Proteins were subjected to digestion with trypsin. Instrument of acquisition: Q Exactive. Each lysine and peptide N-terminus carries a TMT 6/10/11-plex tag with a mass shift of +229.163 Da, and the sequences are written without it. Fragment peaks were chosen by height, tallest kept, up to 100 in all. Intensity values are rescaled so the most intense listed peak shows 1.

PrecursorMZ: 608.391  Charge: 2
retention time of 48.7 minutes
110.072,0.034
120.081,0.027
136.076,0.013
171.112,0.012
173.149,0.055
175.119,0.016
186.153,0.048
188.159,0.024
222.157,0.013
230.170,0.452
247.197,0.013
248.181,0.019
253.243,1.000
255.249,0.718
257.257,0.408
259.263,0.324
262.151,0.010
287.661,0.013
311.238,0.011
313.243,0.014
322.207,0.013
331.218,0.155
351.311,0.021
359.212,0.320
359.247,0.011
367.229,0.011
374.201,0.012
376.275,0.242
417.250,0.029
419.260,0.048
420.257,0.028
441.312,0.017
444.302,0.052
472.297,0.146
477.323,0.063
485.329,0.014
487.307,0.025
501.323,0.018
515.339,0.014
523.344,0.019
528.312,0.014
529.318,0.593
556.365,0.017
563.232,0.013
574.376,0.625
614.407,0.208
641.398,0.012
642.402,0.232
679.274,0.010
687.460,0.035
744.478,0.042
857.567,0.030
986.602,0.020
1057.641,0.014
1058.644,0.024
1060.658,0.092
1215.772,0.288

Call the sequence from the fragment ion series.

The precursor sits at m/z 608.391 with charge 2+, so the neutral mass is 1214.767 Da.

The y ladder begins at 19.018 (water plus a proton) and is read from the C-terminus:
y1 376.275: +357.257 = K(+229.16)
y2 477.323: +101.048 = T
y3 574.376: +97.053 = P
y4 687.460: +113.084 = L/I
y5 744.478: +57.018 = G
y6 857.567: +113.089 = L/I
Remainder from the last y ion to MH+: 358.21 = E with the terminal +229.16

b-ion ladder, read starting at the N-terminus, from a single proton (1.007):
b1 359.212: +358.205 = E with the terminal +229.16
b2 472.297: +113.085 = L/I
b3 529.318: +57.021 = G
b4 642.402: +113.084 = L/I
From the last b ion to the whole peptide (MH+, less water): 555.36 = a gap, not read here

Result: ELGIPTK, 1214.764 Da (calculated). Telling L from I takes more than these masses.

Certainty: 0.99
Peak assignments: intact tag at 230.170 | a1 at 331.218 | b1 at 359.212 | y1-NH3 at 359.247 | y1 at 376.275 | a2 at 444.302 | b2 at 472.297 | y2 at 477.323 | a3 at 501.323 | b3 at 529.318 | y3-H2O at 556.365 | y3 at 574.376 | a4 at 614.407 | b4 at 642.402 | y4 at 687.460 | y5 at 744.478 | y6 at 857.567 | p at 1215.772